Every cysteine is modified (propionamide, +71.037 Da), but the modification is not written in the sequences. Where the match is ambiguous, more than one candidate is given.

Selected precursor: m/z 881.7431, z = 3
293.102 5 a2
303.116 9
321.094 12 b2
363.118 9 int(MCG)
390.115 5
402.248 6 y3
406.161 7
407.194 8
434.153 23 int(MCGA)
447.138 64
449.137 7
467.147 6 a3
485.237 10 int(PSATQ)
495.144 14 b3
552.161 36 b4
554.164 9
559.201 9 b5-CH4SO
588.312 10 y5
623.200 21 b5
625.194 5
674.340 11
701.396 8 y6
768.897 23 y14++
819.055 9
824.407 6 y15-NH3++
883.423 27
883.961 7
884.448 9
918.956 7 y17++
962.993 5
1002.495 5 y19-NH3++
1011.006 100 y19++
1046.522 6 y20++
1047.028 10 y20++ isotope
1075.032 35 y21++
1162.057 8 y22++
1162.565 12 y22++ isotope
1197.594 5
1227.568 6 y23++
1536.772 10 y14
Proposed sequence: [Acetyl]-M[Oxidation]MCGAPSATQPATAETQHIADQVR (0.70); or [Acetyl]-MM[Oxidation]CGAPSATQPATAETQHIADQVR (0.20)
The doubt is over which residue is modified.
Protein match: Cystatin-B (CSTB, P04080)
Residues: 1-24
Organism: Homo sapiens

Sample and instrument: The sample was prepared from Homo sapiens. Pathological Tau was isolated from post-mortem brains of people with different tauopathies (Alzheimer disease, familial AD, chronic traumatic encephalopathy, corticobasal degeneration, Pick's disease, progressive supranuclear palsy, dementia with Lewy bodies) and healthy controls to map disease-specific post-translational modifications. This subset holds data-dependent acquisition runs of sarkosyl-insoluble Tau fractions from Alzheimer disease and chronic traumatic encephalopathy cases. The sample: material: cerebral cortex; clinical group: chronic traumatic encephalopathy; extract: sarkosyl-insoluble fraction. The digesting enzyme was trypsin. Acquisition instrument: timsTOF Pro.